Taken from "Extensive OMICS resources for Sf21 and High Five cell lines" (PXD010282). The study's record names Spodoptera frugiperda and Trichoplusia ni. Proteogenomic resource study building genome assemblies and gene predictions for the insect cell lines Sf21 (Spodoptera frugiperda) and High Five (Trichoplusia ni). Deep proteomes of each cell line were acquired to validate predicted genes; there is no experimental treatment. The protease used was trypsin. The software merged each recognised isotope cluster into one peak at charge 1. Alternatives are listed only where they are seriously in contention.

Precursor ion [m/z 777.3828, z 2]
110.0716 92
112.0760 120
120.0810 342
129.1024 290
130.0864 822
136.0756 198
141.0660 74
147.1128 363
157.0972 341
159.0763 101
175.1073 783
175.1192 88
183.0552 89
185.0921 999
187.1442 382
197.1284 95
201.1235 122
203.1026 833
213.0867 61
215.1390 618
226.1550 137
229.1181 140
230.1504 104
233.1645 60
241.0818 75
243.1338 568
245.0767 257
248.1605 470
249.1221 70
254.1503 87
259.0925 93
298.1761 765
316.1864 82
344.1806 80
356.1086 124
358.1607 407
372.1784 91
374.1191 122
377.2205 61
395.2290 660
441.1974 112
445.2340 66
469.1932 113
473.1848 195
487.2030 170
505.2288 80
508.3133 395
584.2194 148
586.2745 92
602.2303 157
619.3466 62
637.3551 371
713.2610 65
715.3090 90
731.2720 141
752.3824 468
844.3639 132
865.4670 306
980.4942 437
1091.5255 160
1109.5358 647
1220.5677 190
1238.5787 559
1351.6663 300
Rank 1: TTLEEDIDELFTK
Confidence: 99%
PTMs: none
Elemental formula: C68H108N14O27
Theoretical neutral mass: 1552.7508 Da
Error: +0.1 ppm
Share of listed intensity explained: 85%
Bonds covered: 11 of 12
Measured neutral mass: 1552.751 Da
Fragment assignments:
- 120.08: immonium F
- 129.10: y1-H2O
- 130.09: y1-NH3
- 147.11: y1
- 175.11: a2
- 185.09: b2-H2O
- 187.14: TL-CO internal
- 197.13: TL-H2O internal
- 201.12: DI-CO internal
- 203.10: b2
- 215.14: TL internal
- 229.12: DI internal
- 230.15: y2-H2O
- 241.08: EE-H2O internal
- 243.13: LE internal
- 245.08: ED internal
- 248.16: y2
- 249.12: FT internal
- 259.09: EE internal
- 298.18: b3-H2O
- 316.19: b3
- 344.18: TLE internal
- 356.11: EED-H2O internal
- 358.16: EDI internal
- 372.18: LEE internal
- 374.12: EED internal
- 377.22: y3-H2O
- 395.23: y3
- 445.23: b4
- 473.18: EDID internal
- 487.20: LEED internal
- 505.23: DELF internal
- 508.31: y4
- 619.35: y5-H2O
- 637.36: y5
- 752.38: y6
- 865.47: y7
- 980.49: y8
- 1091.53: y9-H2O
- 1109.54: y9
- 1220.57: y10-H2O
- 1238.58: y10
- 1351.67: y11